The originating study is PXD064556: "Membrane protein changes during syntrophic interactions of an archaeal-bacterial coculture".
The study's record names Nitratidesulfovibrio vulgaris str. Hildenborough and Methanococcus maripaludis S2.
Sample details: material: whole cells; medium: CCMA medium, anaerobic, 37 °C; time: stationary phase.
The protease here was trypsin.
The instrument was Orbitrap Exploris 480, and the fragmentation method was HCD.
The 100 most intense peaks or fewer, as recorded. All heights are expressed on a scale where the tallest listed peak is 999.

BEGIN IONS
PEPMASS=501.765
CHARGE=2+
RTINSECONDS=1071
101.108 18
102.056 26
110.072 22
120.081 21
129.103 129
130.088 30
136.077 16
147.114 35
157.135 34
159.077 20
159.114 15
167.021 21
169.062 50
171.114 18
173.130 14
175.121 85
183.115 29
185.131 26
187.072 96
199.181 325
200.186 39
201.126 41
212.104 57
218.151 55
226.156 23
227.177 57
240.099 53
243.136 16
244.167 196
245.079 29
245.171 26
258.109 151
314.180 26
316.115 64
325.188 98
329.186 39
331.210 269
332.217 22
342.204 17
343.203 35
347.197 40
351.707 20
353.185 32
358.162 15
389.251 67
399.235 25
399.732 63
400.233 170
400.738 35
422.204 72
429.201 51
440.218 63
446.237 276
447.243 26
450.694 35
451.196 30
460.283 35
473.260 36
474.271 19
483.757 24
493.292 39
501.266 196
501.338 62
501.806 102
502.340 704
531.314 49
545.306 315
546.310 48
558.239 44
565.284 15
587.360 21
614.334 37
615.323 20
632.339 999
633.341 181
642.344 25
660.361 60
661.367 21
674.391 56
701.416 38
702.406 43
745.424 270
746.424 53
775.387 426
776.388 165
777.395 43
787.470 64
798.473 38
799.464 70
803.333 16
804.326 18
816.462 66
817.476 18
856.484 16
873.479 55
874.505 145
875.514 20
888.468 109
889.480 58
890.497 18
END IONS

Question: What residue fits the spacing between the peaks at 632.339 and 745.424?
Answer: Here the gap is 113.085, a match for leucine or isoleucine (L/I) with its residue mass of 113.084.

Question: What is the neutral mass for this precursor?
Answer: 1001.515 Da [(m/z − 1.00728) × 2].

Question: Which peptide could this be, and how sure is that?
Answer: EGALSVDGVR
Assignment confidence: firm, 99%

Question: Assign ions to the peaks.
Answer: 102.056: a1 | 157.135: internal-AL-28 | 159.077: a2 | 169.062: b2-18 | 173.130: internal-LS-28 | 175.121: y1 | 183.115: internal-LS-18 | 185.131: internal-AL | 187.072: b2 | 201.126: internal-LS | 240.099: b3-18 | 258.109: b3 | 314.180: y3-17 | 329.186: internal-GALS | 331.210: y3 | 332.217: y3 isotope | 353.185: b4-18 | 399.732: y8-18^2+ | 440.218: b5-18 | 446.237: y4 | 447.243: y4 isotope | 545.306: y5 | 546.310: y5 isotope | 614.334: y6-18 | 632.339: y6 | 633.341: y6 isotope | 745.424: y7 | 746.424: y7 isotope | 816.462: y8 | 873.479: y9

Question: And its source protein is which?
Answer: Tyrosine--tRNA ligase (tyrS, Q72DH6, Nitratidesulfovibrio vulgaris), residues 361 to 370.

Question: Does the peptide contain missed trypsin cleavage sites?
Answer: No.

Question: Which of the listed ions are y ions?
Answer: y1, y3, y4, y5, y6, y7, y8 and y9.